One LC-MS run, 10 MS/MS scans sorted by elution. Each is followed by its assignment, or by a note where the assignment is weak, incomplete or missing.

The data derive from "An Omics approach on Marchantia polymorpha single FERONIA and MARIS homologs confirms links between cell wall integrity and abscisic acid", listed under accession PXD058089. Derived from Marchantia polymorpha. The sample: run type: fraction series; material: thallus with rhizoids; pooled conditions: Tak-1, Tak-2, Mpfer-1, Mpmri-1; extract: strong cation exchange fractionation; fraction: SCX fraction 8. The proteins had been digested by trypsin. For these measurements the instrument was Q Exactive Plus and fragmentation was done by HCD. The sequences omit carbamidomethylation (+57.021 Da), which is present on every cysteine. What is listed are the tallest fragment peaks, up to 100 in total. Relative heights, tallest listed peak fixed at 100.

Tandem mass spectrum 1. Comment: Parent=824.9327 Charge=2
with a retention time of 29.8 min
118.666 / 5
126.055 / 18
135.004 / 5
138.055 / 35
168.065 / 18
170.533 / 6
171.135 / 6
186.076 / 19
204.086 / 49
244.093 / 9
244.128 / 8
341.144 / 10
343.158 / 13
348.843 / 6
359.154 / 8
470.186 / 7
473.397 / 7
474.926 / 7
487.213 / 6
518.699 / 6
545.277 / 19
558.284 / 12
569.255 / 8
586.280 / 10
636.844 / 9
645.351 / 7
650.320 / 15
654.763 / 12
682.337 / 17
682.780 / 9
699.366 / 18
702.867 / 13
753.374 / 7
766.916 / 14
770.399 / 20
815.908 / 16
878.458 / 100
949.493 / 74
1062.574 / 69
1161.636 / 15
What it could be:
1. DKDQVIAPVHGAGQGR picked at isotope +1, very high
Calculated monoisotopic mass: 1646.8489 Da
Order not shown by the fragments: P8-V9, G11-R16
Labelled peaks: 545.28 = y6, 682.34 = y7, 878.46 = y9, 949.49 = y10, 1062.57 = y11, 1161.64 = y12, 645.35 = y13(2+), 702.87 = y14(2+), 766.92 = y15(2+), 244.13 = b2, 359.15 = b3, 487.21 = b4, 586.28 = b5, 699.37 = b6, 770.40 = b7, 636.84 = y13-17(2+), 341.14 = b3-18, 470.19 = b4-17, 569.26 = b5-17, 753.37 = b7-17, 558.28 = a5, 815.91 = p-17(2+), 244.09 = internal DQ, 343.16 = internal DQV

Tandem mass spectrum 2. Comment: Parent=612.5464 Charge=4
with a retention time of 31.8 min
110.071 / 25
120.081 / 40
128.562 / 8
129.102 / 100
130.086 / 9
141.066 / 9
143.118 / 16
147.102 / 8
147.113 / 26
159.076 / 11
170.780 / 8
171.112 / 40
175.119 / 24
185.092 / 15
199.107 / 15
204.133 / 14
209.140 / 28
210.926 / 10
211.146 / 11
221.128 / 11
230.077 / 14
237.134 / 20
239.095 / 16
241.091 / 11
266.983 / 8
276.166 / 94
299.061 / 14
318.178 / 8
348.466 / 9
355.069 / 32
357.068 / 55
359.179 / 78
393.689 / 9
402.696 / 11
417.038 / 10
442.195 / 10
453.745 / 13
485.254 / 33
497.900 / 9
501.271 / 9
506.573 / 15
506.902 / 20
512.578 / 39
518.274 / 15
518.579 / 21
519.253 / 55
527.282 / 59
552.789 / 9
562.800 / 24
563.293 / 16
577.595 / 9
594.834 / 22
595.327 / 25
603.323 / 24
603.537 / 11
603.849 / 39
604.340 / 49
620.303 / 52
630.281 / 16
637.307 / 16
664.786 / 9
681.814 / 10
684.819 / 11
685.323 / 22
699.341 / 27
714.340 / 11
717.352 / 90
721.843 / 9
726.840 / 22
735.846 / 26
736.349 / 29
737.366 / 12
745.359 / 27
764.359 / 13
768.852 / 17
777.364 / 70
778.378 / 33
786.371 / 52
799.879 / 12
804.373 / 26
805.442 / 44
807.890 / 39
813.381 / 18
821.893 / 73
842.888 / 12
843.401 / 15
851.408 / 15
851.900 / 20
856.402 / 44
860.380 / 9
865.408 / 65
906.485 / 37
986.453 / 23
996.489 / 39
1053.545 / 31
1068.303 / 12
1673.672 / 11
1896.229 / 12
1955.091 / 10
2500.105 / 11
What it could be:
1. QGRPSSQLRDDETTASPTGADTR picked at isotope +1, high
Calculated monoisotopic mass: 2445.1480 Da
Order not shown by the fragments: Q1-D10, D11-E12, G19-D21
Labelled peaks: 175.12 = y1, 276.17 = y2, 519.25 = y5, 620.30 = y6, 717.35 = y7, 359.18 = y7(2+), 804.37 = y8, 402.70 = y8(2+), 563.29 = b10(2+), 685.32 = b12(2+), 735.85 = b13(2+), 786.37 = b14(2+), 821.89 = b15(2+), 865.41 = b16(2+), 699.34 = y7-18, 393.69 = y8-18(2+), 726.84 = b13-18(2+), 777.36 = b14-18(2+), 813.38 = b15-17(2+), 856.40 = b16-18(2+), 442.20 = internal PTGAD, 736.35 = b13(2+) 13C

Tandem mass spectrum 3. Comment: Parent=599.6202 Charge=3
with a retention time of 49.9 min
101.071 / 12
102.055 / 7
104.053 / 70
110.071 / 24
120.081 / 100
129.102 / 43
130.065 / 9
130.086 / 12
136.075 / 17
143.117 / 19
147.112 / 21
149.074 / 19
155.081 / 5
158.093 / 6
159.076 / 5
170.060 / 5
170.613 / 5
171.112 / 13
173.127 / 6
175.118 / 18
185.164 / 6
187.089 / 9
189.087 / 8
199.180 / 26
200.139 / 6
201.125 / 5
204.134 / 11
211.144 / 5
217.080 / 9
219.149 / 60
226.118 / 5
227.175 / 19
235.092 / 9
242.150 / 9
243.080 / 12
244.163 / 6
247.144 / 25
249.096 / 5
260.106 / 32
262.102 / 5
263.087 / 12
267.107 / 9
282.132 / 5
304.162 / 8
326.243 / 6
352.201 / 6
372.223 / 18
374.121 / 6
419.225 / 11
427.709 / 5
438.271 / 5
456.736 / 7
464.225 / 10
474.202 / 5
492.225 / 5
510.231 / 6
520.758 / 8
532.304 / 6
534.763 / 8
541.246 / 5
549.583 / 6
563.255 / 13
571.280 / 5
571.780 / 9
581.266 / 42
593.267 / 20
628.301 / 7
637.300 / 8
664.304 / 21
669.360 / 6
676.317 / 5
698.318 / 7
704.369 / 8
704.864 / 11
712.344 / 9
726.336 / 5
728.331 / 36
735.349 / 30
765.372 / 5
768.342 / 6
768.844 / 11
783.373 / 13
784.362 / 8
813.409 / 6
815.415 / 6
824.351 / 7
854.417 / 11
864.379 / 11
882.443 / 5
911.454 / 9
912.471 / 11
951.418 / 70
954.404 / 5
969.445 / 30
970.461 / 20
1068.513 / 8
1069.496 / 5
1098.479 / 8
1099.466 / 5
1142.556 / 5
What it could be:
1. HEAATAFVDAANCYKK picked at isotope +1, very high
Calculated monoisotopic mass: 1794.8359 Da
Order not shown by the fragments: H1-E2, A3-T5, N12-C13, Y14-K15
Labelled peaks: 147.11 = y1, 438.27 = y3, 712.34 = y5, 783.37 = y6, 854.42 = y7, 427.71 = y7(2+), 969.45 = y8, 1068.51 = y9, 534.76 = y9(2+), 765.37 = y14(2+), 267.11 = b2, 510.23 = b5, 581.27 = b6, 728.33 = b7, 129.10 = y1-18, 130.09 = y1-17, 249.10 = b2-18, 492.23 = b5-18, 563.26 = b6-18, 282.13 = b6-18(2+), 419.23 = internal TAFV, 102.06 = E immonium, 110.07 = H immonium, 120.08 = F immonium, 136.08 = Y immonium

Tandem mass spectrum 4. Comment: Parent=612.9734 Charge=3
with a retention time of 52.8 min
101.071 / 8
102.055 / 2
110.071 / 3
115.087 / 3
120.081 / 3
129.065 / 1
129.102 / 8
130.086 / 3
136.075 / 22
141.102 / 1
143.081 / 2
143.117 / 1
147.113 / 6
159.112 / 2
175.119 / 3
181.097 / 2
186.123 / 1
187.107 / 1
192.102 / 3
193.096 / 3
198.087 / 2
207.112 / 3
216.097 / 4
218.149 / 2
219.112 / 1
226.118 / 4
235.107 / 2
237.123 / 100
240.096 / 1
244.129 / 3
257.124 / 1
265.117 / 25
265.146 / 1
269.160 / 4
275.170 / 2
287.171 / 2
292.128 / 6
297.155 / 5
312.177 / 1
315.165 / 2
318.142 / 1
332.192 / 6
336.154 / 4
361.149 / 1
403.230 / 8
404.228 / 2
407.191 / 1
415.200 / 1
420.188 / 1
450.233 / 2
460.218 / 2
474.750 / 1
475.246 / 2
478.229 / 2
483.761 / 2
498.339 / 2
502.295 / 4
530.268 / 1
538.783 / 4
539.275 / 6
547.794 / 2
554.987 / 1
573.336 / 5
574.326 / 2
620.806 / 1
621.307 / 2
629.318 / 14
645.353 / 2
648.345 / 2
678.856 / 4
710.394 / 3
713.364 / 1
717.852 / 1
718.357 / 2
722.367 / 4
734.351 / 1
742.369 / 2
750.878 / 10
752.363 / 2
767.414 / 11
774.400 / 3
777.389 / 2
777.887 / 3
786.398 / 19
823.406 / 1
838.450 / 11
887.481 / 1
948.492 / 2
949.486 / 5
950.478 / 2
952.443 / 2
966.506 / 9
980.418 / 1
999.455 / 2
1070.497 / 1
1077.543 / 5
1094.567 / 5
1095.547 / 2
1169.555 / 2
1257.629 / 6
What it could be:
1. TYAGSVYQQAGHAVAGGAK picked at isotope +1, very high
Calculated monoisotopic mass: 1834.8962 Da
Order not shown by the fragments: T1-Y2
Labelled peaks: 147.11 = y1, 218.15 = y2, 275.17 = y3, 332.19 = y4, 403.23 = y5, 502.30 = y6, 573.34 = y7, 287.17 = y7(2+), 710.39 = y8, 767.41 = y9, 838.45 = y10, 966.51 = y11, 483.76 = y11(2+), 1094.57 = y12, 1257.63 = y13, 629.32 = y13(2+), 678.86 = y14(2+), 722.37 = y15(2+), 750.88 = y16(2+), 786.40 = y17(2+), 265.12 = b2, 336.15 = b3, 129.10 = y1-18, 130.09 = y1-17, 315.17 = y4-17, 949.49 = y11-17, 475.25 = y11-17(2+), 1077.54 = y12-17, 539.28 = y12-17(2+), 620.81 = y13-17(2+), 713.36 = y15-18(2+), 742.37 = y16-17(2+), 777.39 = y17-18(2+), 777.89 = y17-17(2+), 318.14 = b3-18, 237.12 = a2, 129.07 = internal AG, 159.11 = internal SV-28, 187.11 = internal SV, 198.09 = internal AGS-18, 207.11 = internal YA-28, 216.10 = internal AGS, 226.12 = internal GSV-18, 235.11 = internal YA, 244.13 = internal GSV, 257.12 = internal QQ, 292.13 = internal YQ, 407.19 = internal GSVY, 420.19 = internal YQQ, 478.23 = internal SVYQ, 101.07 = Q immonium, 110.07 = H immonium, 136.08 = Y immonium, 621.31 = y13-17(2+) 13C

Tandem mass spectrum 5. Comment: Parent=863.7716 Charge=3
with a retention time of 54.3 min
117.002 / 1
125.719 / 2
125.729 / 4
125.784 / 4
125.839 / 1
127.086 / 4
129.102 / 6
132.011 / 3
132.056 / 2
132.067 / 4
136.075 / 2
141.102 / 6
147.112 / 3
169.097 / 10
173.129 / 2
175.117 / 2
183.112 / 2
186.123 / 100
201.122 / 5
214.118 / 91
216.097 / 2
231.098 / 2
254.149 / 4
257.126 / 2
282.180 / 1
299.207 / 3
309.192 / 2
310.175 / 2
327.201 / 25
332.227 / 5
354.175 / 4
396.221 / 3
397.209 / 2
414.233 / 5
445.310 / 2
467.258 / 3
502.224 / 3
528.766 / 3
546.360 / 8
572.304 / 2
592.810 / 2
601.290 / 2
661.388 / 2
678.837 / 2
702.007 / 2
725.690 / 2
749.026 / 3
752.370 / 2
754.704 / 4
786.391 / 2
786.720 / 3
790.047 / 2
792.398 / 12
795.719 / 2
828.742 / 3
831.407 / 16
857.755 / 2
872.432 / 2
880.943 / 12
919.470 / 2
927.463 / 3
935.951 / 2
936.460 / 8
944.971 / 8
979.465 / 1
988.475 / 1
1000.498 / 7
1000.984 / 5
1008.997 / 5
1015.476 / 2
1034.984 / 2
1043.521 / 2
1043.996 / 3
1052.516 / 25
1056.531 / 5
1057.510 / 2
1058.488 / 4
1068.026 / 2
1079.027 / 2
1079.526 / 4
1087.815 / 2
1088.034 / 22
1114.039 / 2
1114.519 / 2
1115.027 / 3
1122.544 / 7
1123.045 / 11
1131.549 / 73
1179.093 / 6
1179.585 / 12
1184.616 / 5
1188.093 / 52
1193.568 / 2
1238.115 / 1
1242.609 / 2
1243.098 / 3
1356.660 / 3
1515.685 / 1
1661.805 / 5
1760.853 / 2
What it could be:
1. NVISASQQVGTFGDKHEEDTLGKK picked at isotope +1, very high
Calculated monoisotopic mass: 2587.2878 Da
Order not shown by the fragments: N1-V2, G10-T11, G13-D14, G22-K23
Labelled peaks: 147.11 = y1, 332.23 = y3, 445.31 = y4, 546.36 = y5, 661.39 = y6, 919.47 = y8, 1056.53 = y9, 528.77 = y9(2+), 1184.62 = y10, 592.81 = y10(2+), 1356.66 = y12, 678.84 = y12(2+), 752.37 = y13(2+), 1661.81 = y15, 831.41 = y15(2+), 1760.85 = y16, 880.94 = y16(2+), 944.97 = y17(2+), 1009.00 = y18(2+), 1052.52 = y19(2+), 1088.03 = y20(2+), 1131.55 = y21(2+), 754.70 = y21(3+), 1188.09 = y22(2+), 792.40 = y22(3+), 214.12 = b2, 327.20 = b3, 414.23 = b4, 572.30 = b6, 129.10 = y1-18, 872.43 = y16-17(2+), 936.46 = y17-17(2+), 1000.50 = y18-17(2+), 1043.52 = y19-18(2+), 1044.00 = y19-17(2+), 1079.03 = y20-18(2+), 1079.53 = y20-17(2+), 1122.54 = y21-18(2+), 1123.05 = y21-17(2+), 1179.09 = y22-18(2+), 1179.59 = y22-17(2+), 309.19 = b3-18, 310.18 = b3-17, 396.22 = b4-18, 397.21 = b4-17, 467.26 = b5-18, 186.12 = a2, 299.21 = a3, 857.76 = p-17(3+), 173.13 = internal IS-28, 183.11 = internal IS-18, 201.12 = internal IS, 216.10 = internal SQ, 257.13 = internal QQ

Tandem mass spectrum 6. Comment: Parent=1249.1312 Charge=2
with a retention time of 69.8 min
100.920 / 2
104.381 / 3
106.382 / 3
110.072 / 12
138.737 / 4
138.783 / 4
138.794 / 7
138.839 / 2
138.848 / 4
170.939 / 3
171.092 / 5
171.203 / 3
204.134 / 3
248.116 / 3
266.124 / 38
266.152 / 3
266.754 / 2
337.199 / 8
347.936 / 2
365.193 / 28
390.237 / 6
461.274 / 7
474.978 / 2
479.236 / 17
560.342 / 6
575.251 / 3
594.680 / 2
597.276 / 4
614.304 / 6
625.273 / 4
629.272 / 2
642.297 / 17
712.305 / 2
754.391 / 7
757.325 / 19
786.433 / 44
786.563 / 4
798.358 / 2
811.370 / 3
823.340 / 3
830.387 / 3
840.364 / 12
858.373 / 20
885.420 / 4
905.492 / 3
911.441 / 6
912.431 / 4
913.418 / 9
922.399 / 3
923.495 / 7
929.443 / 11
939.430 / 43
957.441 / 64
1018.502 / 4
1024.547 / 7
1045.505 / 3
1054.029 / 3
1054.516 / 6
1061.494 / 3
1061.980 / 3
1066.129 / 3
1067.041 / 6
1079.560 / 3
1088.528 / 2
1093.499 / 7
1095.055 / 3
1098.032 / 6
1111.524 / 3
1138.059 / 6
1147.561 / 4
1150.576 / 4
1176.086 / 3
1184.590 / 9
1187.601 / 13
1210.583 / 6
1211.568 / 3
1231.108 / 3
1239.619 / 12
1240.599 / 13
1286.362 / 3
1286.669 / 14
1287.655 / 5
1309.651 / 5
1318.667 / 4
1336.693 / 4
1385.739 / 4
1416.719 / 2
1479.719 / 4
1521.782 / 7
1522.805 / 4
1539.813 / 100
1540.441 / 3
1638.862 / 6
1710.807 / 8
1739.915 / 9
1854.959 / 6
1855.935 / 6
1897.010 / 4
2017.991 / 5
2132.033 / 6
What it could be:
1. AGHVNYDTVPGVVYTHPEVASVGK picked at isotope +1, very high
Calculated monoisotopic mass: 2495.2445 Da
Order not shown by the fragments: A1-G2, P10-G11, P17-E18, S21-V22, G23-K24
Labelled peaks: 204.13 = y2, 390.24 = y4, 461.27 = y5, 560.34 = y6, 786.43 = y8, 923.50 = y9, 1024.55 = y10, 1187.60 = y11, 1286.67 = y12, 1385.74 = y13, 1539.81 = y15, 1638.86 = y16, 1739.92 = y17, 1854.96 = y18, 1184.59 = y22(2+), 266.12 = b3, 365.19 = b4, 479.24 = b5, 642.30 = b6, 757.33 = b7, 858.37 = b8, 957.44 = b9, 1111.52 = b11, 1210.58 = b12, 1309.65 = b13, 1710.81 = b16, 1018.50 = b19(2+), 1054.03 = b20(2+), 905.49 = y9-18, 1522.81 = y15-17, 1176.09 = y22-17(2+), 248.12 = b3-18, 625.27 = b6-17, 840.36 = b8-18, 939.43 = b9-18, 1093.50 = b11-18, 597.28 = b12-17(2+), 1045.51 = b20-17(2+), 1088.53 = b21-18(2+), 1138.06 = b22-18(2+), 337.20 = a4, 614.30 = a6, 929.44 = a9, 1239.62 = p-18(2+), 110.07 = H immonium

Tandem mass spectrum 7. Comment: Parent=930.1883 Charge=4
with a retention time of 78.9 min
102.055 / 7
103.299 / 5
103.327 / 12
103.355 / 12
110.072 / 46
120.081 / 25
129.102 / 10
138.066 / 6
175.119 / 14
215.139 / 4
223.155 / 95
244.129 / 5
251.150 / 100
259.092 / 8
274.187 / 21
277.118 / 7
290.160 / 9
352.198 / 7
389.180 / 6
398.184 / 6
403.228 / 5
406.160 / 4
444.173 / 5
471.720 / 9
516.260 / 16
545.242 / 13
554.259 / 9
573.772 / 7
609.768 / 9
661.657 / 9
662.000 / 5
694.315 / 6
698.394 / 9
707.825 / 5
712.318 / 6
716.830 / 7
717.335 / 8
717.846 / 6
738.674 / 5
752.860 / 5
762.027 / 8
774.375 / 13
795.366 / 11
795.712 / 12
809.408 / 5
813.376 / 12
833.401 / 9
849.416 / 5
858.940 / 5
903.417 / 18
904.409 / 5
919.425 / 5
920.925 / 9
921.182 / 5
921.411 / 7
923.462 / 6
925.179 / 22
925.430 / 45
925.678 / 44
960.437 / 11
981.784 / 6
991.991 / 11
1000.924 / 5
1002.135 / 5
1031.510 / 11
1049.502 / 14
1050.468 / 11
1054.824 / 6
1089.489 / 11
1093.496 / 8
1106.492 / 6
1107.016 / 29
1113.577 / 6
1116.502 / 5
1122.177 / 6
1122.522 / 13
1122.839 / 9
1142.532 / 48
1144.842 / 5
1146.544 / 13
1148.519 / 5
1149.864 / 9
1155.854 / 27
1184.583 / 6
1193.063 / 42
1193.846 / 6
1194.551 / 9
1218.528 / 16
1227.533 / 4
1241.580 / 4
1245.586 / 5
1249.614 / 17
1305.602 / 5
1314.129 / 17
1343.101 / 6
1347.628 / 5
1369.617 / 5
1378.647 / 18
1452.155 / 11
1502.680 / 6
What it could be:
1. HITSDGTTFEELTADDHEVLASTVDKENQEEVR picked at isotope +2, very high
Calculated monoisotopic mass: 3714.7133 Da
Order not shown by the fragments: H1-I2, S4-D5, G6-T7, S22-T23, N28-E30
Labelled peaks: 175.12 = y1, 274.19 = y2, 403.23 = y3, 774.38 = y6, 903.42 = y7, 1031.51 = y8, 516.26 = y8(2+), 1146.54 = y9, 573.77 = y9(2+), 1245.59 = y10, 717.34 = y12(2+), 752.86 = y13(2+), 809.41 = y14(2+), 858.94 = y15(2+), 923.46 = y16(2+), 991.99 = y17(2+), 661.66 = y17(3+), 1049.50 = y18(2+), 1107.02 = y19(2+), 1142.53 = y20(2+), 762.03 = y20(3+), 1193.06 = y21(2+), 795.71 = y21(3+), 1249.61 = y22(2+), 833.40 = y22(3+), 1314.13 = y23(2+), 1378.65 = y24(2+), 919.43 = y24(3+), 1452.16 = y25(2+), 1502.68 = y26(2+), 1002.14 = y26(3+), 1054.82 = y28(3+), 1122.18 = y30(3+), 1155.85 = y31(3+), 251.15 = b2, 352.20 = b3, 554.26 = b5, 712.32 = b7, 813.38 = b8, 960.44 = b9, 1089.49 = b10, 545.24 = b10(2+), 1218.53 = b11, 609.77 = b11(2+), 716.83 = b13(2+), 1106.49 = b20(2+), 1343.10 = b25(2+), 1305.60 = y23-17(2+), 1369.62 = y24-18(2+), 694.32 = b7-18, 795.37 = b8-18, 398.18 = b8-18(2+), 471.72 = b9-18(2+), 707.83 = b13-18(2+), 223.16 = a2, 925.18 = p-18(4+), 925.43 = p-17(4+), 215.14 = internal IT, 244.13 = internal DK, 259.09 = internal EE, 277.12 = internal FE, 406.16 = internal FEE, 102.06 = E immonium, 110.07 = H immonium, 120.08 = F immonium, 925.68 = p-17(4+) 13C

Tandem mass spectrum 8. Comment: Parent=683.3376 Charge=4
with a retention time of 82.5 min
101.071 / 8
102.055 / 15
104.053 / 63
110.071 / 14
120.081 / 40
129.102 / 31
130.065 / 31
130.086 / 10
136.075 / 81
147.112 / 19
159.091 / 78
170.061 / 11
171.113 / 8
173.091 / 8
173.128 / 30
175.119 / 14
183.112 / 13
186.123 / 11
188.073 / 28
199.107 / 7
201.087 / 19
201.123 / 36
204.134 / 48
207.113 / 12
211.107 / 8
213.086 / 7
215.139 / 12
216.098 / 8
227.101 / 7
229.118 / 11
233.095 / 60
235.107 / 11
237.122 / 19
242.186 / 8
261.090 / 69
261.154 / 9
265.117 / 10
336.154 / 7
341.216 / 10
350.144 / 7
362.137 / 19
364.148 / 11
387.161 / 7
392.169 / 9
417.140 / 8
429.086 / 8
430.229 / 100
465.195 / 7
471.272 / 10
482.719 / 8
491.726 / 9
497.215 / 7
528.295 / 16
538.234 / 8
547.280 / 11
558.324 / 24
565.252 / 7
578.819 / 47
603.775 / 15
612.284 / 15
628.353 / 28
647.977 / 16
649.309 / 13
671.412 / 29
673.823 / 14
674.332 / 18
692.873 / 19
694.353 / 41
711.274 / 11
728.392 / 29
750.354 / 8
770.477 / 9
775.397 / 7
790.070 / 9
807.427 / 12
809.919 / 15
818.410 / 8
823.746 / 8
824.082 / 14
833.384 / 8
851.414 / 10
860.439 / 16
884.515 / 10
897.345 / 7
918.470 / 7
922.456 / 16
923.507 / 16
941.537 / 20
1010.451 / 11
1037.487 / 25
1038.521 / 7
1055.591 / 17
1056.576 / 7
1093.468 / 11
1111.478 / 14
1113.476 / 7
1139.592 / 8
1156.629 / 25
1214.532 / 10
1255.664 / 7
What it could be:
1. METPDHWITYAEVTNGNVLKPEGK picked at isotope +1, very high
Calculated monoisotopic mass: 2728.3167 Da
Order not shown by the fragments: M1-E2, P4-H6, P21-E22
Labelled peaks: 147.11 = y1, 204.13 = y2, 430.23 = y4, 558.32 = y5, 671.41 = y6, 770.48 = y7, 884.52 = y8, 941.54 = y9, 471.27 = y9(2+), 1055.59 = y10, 528.30 = y10(2+), 1156.63 = y11, 578.82 = y11(2+), 628.35 = y12(2+), 692.87 = y13(2+), 728.39 = y14(2+), 809.92 = y15(2+), 860.44 = y16(2+), 790.07 = y21(3+), 823.75 = y22(3+), 261.09 = b2, 362.14 = b3, 711.27 = b6, 897.35 = b7, 1010.45 = b8, 1111.48 = b9, 129.10 = y1-18, 130.09 = y1-17, 186.12 = y2-18, 1139.59 = y11-17, 1093.47 = b9-18, 233.10 = a2, 171.11 = internal TP-28, 173.09 = internal AE-28, 173.13 = internal VT-28, 183.11 = internal VT-18, 199.11 = internal TP, 201.09 = internal AE, 201.12 = internal VT, 207.11 = internal YA-28, 211.11 = internal EV-18, 213.09 = internal PD, 215.14 = internal IT, 216.10 = internal TN, 227.10 = internal PE, 229.12 = internal EV, 235.11 = internal YA, 237.12 = internal TY-28, 242.19 = internal LK, 265.12 = internal TY, 336.15 = internal TYA, 350.14 = internal PDH, 364.15 = internal YAE, 387.16 = internal TNGN, 465.20 = internal TYAE, 649.31 = internal PDHWI, 750.35 = internal PDHWIT, 102.06 = E immonium, 104.05 = M immonium, 110.07 = H immonium, 136.08 = Y immonium, 159.09 = W immonium, 824.08 = y22(3+) 13C

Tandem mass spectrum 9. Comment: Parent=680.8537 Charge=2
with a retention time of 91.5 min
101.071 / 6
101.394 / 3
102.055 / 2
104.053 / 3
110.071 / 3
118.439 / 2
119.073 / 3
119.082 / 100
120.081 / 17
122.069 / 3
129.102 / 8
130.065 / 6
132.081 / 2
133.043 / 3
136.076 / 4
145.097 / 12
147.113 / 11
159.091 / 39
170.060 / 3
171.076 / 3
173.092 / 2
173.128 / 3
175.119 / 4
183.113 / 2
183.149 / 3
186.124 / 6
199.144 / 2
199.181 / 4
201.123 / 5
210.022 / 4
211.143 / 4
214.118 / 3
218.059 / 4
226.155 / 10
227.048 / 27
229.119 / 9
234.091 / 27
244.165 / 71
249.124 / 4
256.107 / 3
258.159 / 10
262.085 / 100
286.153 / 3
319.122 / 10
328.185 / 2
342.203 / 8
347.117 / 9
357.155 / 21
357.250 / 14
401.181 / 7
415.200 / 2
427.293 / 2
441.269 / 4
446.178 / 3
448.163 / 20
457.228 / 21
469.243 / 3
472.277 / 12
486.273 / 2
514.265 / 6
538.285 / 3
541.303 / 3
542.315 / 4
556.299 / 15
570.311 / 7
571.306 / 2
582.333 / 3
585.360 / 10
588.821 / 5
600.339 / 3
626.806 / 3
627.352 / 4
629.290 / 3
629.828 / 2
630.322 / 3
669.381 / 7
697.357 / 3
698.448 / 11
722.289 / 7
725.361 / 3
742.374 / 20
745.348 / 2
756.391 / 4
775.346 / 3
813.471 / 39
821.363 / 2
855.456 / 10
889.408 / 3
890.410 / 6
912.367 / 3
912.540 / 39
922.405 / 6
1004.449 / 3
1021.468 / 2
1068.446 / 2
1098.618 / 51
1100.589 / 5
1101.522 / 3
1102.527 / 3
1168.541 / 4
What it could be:
1. TCWVDLLDIPK picked at isotope +1, very high
Calculated monoisotopic mass: 1358.6904 Da
Order not shown by the fragments: none
Labelled peaks: 147.11 = y1, 244.17 = y2, 357.25 = y3, 472.28 = y4, 585.36 = y5, 698.45 = y6, 813.47 = y7, 912.54 = y8, 1098.62 = y9, 629.83 = y10(2+), 262.09 = b2, 448.16 = b3, 775.35 = b6, 129.10 = y1-18, 226.16 = y2-18, 541.30 = y9-17(2+), 234.09 = a2, 183.15 = internal IP-28, 201.12 = internal DL-28, 211.14 = internal IP, 229.12 = internal DL, 258.16 = internal WV-28, 286.15 = internal WV, 319.12 = internal CW-28, 328.19 = internal VDL, 342.20 = internal DLL, 347.12 = internal CW, 401.18 = internal WVD, 441.27 = internal VDLL, 457.23 = internal DLLD, 514.27 = internal WVDL, 133.04 = C(cam) immonium, 159.09 = W immonium

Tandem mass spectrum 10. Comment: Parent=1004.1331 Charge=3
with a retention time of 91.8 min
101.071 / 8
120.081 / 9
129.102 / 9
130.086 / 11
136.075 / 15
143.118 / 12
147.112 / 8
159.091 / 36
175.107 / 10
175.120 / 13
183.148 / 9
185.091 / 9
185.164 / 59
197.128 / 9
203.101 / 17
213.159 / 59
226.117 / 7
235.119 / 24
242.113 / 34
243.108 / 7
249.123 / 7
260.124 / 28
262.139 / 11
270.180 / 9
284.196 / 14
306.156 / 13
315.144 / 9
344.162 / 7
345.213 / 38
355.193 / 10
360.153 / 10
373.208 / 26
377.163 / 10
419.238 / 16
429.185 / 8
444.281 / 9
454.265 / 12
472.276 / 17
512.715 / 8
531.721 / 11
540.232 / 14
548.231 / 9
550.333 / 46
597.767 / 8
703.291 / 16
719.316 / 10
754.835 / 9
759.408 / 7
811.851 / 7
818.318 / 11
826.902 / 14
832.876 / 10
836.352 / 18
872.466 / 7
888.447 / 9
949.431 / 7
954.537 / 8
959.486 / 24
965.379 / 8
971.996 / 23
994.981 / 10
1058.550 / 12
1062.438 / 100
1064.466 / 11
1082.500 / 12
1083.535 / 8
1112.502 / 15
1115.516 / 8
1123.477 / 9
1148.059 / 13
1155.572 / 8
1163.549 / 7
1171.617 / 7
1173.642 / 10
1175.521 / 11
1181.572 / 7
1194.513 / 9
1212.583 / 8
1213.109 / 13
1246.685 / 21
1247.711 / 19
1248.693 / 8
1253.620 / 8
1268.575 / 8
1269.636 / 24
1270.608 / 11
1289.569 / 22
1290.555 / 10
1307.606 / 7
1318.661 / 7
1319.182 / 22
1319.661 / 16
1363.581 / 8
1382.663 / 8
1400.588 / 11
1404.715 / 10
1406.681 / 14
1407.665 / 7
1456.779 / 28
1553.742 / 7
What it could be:
1. VIAPVMPHM[Oxidation]AEDVWQNLPFDYYDDK picked at isotope +1, low
2. VIAPVM[Oxidation]PHMAEDVWQNLPFDYYDDK picked at isotope +1, low
Same sequence; the site is what is uncertain.
Labelled peaks (best match): 147.11 = y1, 262.14 = y2, 377.16 = y3, 540.23 = y4, 703.29 = y5, 818.32 = y6, 965.38 = y7, 1062.44 = y8, 531.72 = y8(2+), 1175.52 = y9, 1289.57 = y10, 1363.58 = y22(2+), 213.16 = b2, 284.20 = b3, 1307.61 = b12, 1406.68 = b13, 129.10 = y1-18, 130.09 = y1-17, 1400.59 = y11-17, 185.16 = a2, 360.15 = internal PFD, 429.19 = internal WQN, 101.07 = Q immonium, 120.08 = F immonium, 136.08 = Y immonium, 159.09 = W immonium